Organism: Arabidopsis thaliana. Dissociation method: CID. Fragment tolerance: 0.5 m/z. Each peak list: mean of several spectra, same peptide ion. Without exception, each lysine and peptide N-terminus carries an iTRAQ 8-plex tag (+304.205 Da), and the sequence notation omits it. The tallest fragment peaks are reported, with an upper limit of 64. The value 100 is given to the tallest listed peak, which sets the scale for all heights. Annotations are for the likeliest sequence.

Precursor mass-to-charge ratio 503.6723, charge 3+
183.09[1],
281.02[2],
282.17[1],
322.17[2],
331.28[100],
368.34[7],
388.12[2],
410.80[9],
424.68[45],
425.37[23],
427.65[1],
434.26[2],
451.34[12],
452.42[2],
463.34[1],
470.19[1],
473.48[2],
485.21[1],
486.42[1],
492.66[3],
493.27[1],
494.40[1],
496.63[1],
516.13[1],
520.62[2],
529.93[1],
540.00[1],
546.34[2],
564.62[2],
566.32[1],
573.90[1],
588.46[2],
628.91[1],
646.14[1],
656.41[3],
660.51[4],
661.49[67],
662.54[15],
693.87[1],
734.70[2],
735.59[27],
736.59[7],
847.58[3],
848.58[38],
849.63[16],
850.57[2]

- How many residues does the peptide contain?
  8 residues.

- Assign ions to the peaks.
  y1 +K	451.34
y3 +PI	661.49
y3++	331.28
y4++ +I	388.12
b4	735.59
b4++	368.34
b5 +I	848.58
b5++	424.68
y1 iso1	452.42
y3 iso1	662.54
b4 iso1	736.59
b5 iso1	849.63

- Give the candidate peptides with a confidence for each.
  ILGFIPIK - 99%

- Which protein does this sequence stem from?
  Probable plastid-lipid-associated protein 4, chloroplastic (PAP4, Q9LU85), residues 193 to 200.

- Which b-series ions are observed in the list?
  b4 and b5.

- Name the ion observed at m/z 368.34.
  m/z 368.34 is assigned as b4++, that is, the first 4 residues (ILGF), charge 2+.